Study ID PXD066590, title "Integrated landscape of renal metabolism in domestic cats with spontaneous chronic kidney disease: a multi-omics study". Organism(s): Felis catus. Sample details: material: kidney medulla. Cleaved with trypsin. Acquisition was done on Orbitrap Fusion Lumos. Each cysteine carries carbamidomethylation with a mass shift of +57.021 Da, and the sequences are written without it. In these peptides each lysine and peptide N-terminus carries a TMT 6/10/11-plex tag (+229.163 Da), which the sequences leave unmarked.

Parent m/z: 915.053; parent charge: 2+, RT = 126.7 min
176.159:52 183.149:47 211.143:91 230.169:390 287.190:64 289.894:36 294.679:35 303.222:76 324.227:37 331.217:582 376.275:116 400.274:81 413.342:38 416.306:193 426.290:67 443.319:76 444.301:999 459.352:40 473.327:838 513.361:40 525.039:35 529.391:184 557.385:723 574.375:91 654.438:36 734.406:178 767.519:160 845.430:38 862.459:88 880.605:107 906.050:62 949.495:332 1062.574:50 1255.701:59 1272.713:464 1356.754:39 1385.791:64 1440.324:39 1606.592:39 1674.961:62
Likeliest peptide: TIIPLISQCTPK
P(correct): 99%
Calculated mass: 1828.0898 Da
Share of listed intensity explained: 89%
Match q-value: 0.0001
Source protein: Malate dehydrogenase, mitochondrial (MDH2, K0J107)
Species: Felis catus
Residues the ladder does not order: none
Ion assignments: y1 at 376.275, y2 at 473.327, y3 at 574.375, y4 at 734.406, y5 at 862.459, y6 at 949.495, y7 at 1062.574, y9 at 1272.713, y10 at 1385.791, b1 at 331.217, b2 at 444.301, b3 at 557.385, b4 at 654.438, b5 at 767.519, b6 at 880.605, y5-17 at 845.430, b2-18 at 426.290, a1 at 303.222, a2 at 416.306, a3 at 529.391, precursor-18^2 at 906.050, internal-IP-28 at 183.149, internal-IP at 211.143, internal-IIP at 324.227, cleaved tag at 230.169